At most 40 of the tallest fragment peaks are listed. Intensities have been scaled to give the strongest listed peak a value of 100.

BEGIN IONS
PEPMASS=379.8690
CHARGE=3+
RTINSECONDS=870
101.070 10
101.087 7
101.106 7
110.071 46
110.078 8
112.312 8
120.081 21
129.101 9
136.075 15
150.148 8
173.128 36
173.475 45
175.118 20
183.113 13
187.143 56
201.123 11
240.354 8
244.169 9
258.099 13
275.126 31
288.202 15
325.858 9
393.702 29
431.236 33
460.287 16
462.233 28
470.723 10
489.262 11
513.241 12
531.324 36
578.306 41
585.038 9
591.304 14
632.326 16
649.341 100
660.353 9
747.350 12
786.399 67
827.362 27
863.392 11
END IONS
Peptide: TIHHAFQQR (high)
Modifications: none; Calculated monoisotopic mass: 1136.5839 Da; Intensity explained: 55%; Protein: GTP binding protein (SJAG_01339, B6K0E5); Location: 549-557; Precursor neutral mass: 1136.585 Da; Order taken from the database: T1-I2
Fragment assignments:
* 101.070 = Q immonium
* 110.071 = H immonium
* 120.081 = F immonium
* 175.118 = y1
* 187.143 = a2
* 275.126 = HH internal
* 393.702 = y6++
* 431.236 = y3
* 462.233 = y7++
* 489.262 = b4
* 578.306 = y4
* 649.341 = y5
* 786.399 = y6

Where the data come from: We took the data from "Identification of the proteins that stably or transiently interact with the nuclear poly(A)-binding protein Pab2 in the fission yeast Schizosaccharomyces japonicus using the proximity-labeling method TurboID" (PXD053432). Source organism: Schizosaccharomyces japonicus. The study asks which proteins stably or transiently associate with the nuclear poly(A)-binding protein Pab2 in fission yeast Schizosaccharomyces japonicus, as part of work on Pab2's role in centromeric heterochromatin. Biotinylated proteins from a strain expressing Pab2-TurboID were compared with those from the untagged parental strain. Experimental condition: material: vegetative cells; genotype: Pab2-TurboID fusion; treatment: bait: Pab2-TurboID proximity labeling; extract: streptavidin enrichment of biotinylated proteins. Enzyme: trypsin. Fragmentation by HCD; spectra measured on Orbitrap Fusion.